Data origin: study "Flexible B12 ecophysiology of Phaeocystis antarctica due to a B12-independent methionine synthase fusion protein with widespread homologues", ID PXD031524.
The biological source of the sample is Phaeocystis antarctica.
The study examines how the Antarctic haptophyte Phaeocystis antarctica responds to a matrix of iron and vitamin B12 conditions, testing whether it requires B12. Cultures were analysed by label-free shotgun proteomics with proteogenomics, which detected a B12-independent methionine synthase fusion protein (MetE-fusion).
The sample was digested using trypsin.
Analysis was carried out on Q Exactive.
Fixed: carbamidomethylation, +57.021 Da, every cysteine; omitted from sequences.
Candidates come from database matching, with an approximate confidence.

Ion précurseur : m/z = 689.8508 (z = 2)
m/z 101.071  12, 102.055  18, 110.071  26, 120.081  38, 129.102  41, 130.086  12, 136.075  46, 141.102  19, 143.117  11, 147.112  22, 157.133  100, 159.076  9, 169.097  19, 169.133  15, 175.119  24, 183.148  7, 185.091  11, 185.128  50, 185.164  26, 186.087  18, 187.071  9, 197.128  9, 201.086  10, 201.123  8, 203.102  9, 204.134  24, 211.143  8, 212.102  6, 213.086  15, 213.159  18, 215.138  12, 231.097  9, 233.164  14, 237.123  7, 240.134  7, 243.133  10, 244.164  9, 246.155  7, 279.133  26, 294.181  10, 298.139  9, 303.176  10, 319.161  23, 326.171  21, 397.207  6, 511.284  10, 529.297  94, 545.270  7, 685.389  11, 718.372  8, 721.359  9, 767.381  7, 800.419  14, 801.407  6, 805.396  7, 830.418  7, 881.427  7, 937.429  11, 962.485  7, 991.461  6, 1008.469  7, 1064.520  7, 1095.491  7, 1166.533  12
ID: LVASASEGGADVFR (prob. 99%)
Molecular formula: C59H95N17O21; Theoretical neutral mass: 1377.6888 Da; Share of listed intensity explained: 28%; Cleavages seen: 7 of 13; Protein: aspartate--tRNA ligase (PANT1444_LOCUS3946, A0A7S0E8K9); Residues: 322-335
Ions assigned: 175.119 = y1 | 721.359 = y7 | 937.429 = y9 | 1008.469 = y10 | 1095.491 = y11 | 1166.533 = y12 | 213.159 = b2 | 529.297 = b6 | 991.461 = y10-NH3 | 511.284 = b6-H2O | 185.164 = a2 | 186.087 = int(GGA) | 102.055 = Imm-E | 120.081 = Imm-F